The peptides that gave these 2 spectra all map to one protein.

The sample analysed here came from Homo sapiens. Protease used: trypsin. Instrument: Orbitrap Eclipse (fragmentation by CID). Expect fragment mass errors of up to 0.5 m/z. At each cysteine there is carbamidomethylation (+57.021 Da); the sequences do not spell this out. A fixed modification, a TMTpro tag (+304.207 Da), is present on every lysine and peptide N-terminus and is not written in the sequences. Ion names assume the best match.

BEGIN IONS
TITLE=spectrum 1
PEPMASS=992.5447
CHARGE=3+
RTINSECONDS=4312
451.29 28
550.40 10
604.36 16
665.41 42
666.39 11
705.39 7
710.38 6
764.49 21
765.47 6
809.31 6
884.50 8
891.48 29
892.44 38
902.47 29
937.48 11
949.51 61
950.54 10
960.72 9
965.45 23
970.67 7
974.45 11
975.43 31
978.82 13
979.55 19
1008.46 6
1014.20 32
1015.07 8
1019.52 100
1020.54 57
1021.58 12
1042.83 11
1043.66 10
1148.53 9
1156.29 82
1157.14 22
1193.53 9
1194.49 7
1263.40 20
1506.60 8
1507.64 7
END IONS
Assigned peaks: 451.29 is y1, 550.40 is y2, 665.41 is y3, 764.49 is y4, 892.44 is y5, 949.51 is y6, 1020.54 is y7, 1148.53 is y8, 705.39 is b4, 891.48 is b6, 1019.52 is b7, 1014.20 is b17^2, 1156.29 is b20^2, 1263.40 is b22^2, 978.82 is b16^2 or y16^2, 1042.83 is b18^2 or y17^2, 666.39 is y3 M+1, 765.47 is y4 M+1, 950.54 is y6 M+1, 1021.58 is y7 M+1
Hits: {"ATDLSVQPPSADLEVQAGQVDVK": "99%"}

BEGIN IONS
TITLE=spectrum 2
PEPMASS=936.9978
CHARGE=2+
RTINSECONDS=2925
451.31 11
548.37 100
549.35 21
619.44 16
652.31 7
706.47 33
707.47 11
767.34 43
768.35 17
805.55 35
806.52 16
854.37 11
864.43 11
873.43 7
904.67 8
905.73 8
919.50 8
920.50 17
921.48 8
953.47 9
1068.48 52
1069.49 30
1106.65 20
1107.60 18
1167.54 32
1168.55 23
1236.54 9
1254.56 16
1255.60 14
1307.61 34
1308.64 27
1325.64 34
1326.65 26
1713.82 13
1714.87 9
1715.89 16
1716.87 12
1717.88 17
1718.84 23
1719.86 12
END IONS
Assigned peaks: 451.31 is y1, 548.37 is y2, 619.44 is y3, 706.47 is y4, 805.55 is y5, 920.50 is y6, 1106.65 is y8, 652.31 is b3, 767.34 is b4, 854.37 is b5, 953.47 is b6, 1068.48 is b7, 1167.54 is b8, 1254.56 is b9, 1325.64 is b10, 1236.54 is b9-18, 1307.61 is b10-18, 549.35 is y2 M+1, 707.47 is y4 M+1, 768.35 is b4 M+1, 806.52 is y5 M+1, 921.48 is y6 M+1, 1069.49 is b7 M+1, 1168.55 is b8 M+1, 1255.60 is b9 M+1, 1308.64 is b10-18 M+1, 1326.65 is b10 M+1
Hits: {"SMEDSVDVSAPK": "99%"}

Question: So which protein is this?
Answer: Protein AHNAK2 (AHNAK2, Q8IVF2).